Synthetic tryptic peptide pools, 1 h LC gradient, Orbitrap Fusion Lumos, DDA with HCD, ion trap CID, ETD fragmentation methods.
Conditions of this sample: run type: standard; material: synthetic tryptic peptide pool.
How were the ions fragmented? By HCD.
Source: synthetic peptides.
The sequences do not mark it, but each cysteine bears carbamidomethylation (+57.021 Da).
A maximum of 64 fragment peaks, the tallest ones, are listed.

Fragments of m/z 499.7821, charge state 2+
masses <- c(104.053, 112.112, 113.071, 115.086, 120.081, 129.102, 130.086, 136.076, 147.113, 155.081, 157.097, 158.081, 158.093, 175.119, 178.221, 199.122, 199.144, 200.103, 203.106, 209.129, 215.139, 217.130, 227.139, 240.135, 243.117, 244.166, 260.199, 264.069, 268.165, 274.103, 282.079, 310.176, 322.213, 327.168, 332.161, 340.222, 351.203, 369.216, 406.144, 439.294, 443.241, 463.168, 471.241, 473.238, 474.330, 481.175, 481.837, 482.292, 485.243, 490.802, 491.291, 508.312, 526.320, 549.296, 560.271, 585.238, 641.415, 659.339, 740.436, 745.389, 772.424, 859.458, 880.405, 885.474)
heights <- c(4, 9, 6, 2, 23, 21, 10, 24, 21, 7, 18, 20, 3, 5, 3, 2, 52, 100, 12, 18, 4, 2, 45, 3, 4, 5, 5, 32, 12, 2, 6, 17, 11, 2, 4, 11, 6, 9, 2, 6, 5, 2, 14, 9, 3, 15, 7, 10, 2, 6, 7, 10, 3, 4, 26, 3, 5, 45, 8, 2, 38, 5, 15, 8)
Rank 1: [Delta:H(2)C(2)]-LSIVSYYK, 75%
Precursor neutral mass: 997.550 Da
Matched peaks:
a1+ 112.112
y1-H2O+ 129.102
y1-NH3+ 130.086
Imm-Y 136.076
y1+ 147.113
a2+ 199.144
b2-H2O+ 209.129
b2+ 227.139
y2+ 310.176
b3-H2O+ 322.213
b3+ 340.222
b4+ 439.294
y3+ 473.238
b5-H2O+ 508.312
b5+ 526.320
y4+ 560.271
y5+ 659.339
y6+ 772.424
y7+ 859.458